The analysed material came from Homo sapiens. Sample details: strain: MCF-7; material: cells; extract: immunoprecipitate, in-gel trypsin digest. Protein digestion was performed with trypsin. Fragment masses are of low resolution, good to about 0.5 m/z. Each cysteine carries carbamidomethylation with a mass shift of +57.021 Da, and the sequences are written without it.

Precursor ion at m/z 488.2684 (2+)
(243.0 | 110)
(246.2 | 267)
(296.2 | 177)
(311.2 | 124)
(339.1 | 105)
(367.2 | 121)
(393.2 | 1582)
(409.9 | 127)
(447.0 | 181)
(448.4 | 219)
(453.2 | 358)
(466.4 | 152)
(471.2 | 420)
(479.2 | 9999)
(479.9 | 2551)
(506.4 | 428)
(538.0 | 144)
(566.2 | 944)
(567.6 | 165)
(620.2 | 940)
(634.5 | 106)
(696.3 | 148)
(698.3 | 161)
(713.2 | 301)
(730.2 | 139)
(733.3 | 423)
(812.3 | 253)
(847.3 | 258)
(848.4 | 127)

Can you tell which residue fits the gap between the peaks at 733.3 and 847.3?
The distance between the peaks is 114.0, which fits the residue mass of asparagine (N), 114.0.

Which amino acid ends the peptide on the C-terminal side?
K, that is, lysine.

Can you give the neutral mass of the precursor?
974.522 Da, obtained as 2 × (m/z − 1.00728).

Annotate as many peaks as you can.
246.2: y2, 393.2: y3, 453.2: b4-NH3, 479.2: p-H2O^2, 566.2: b5-NH3, 620.2: y5, 713.2: b6-NH3, 733.3: y6, 812.3: b7-NH3, 847.3: y7, 848.4: y7 13C

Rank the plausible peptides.
QNINIM(+15.99)VK
ID confidence: secure

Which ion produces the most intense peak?
m/z 479.2 is assigned as p-H2O^2, that is, the whole peptide after loss of water.

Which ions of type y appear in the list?
y2, y3, y5, y6 and y7.